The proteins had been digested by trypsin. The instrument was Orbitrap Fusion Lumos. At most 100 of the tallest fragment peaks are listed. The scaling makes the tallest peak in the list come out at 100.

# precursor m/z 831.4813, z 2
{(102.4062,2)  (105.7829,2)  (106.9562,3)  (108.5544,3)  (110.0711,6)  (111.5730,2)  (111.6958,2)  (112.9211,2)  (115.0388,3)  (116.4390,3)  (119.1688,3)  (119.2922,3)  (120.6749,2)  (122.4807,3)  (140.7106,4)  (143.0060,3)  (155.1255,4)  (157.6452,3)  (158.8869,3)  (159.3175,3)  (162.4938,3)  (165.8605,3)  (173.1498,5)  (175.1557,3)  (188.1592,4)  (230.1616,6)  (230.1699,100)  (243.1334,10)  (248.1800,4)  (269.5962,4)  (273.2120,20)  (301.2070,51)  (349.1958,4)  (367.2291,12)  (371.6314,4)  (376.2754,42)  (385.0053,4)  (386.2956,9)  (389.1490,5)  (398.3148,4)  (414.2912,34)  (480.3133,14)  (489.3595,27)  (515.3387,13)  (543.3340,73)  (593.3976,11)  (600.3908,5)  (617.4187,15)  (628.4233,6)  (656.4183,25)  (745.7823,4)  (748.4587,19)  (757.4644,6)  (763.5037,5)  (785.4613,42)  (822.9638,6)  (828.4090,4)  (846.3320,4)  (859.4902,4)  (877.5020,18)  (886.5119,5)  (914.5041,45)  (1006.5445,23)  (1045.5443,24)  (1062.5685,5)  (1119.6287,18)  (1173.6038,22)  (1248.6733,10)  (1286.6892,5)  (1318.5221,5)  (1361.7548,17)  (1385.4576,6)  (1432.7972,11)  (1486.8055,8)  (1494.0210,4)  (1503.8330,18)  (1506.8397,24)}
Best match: (tmt)-ALEIEEMQLK(tmt) - confident
Modified residues: a TMT 6/10/11-plex tag on the N-terminus and a TMT 6/10/11-plex tag on K10
Formula: C68[13C]8H130N14[15N]2O22S
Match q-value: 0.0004
Neutral mass: 1660.948 Da
Order taken from the database: none
Matched peaks: tag ion = 230.1699, internal-LE = 243.1334, a1 = 273.2120, b1 = 301.2070, y1 = 376.2754, a2 = 386.2956, internal-EMQ = 389.1490, b2 = 414.2912, y2 = 489.3595, a3 = 515.3387, b3 = 543.3340, y3-17 = 600.3908, y3 = 617.4187, a4 = 628.4233, b4 = 656.4183, y4 = 748.4587, a5 = 757.4644, b5 = 785.4613, precursor-17(2+) = 822.9638, y5-18 = 859.4902, y5 = 877.5020, a6 = 886.5119, b6 = 914.5041, y6 = 1006.5445, b7 = 1045.5443, y7 = 1119.6287, b8 = 1173.6038, y8 = 1248.6733, b9 = 1286.6892, y9 = 1361.7548